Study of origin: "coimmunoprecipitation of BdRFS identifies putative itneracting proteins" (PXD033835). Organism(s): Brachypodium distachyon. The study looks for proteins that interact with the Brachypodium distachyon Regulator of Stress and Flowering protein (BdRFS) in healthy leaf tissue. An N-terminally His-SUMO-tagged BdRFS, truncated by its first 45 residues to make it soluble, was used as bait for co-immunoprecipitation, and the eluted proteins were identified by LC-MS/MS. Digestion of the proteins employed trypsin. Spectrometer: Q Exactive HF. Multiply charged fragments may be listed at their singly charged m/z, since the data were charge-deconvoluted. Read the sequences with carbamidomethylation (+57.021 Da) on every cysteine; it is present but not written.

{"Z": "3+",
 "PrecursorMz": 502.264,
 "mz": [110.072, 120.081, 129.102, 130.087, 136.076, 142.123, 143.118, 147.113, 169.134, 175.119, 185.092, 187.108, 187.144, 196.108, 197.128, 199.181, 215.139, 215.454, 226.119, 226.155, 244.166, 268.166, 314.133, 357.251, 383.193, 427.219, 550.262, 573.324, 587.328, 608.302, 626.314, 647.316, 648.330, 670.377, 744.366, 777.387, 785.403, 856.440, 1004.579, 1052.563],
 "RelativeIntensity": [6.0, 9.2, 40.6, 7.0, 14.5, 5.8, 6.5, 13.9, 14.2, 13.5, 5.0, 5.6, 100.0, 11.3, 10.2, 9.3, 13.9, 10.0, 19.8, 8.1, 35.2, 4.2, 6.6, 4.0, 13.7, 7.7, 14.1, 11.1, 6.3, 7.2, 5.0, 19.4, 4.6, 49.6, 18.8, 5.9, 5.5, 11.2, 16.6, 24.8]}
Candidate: LKAYEGVPPPYDR, probability 0.90
Formula: C70H105N17O20; Explained intensity: 13%; Protein's organism: Brachypodium distachyon
Peak annotations:
136.08,immonium Y
175.12,y1
550.26,y4
647.32,y5
744.37,y6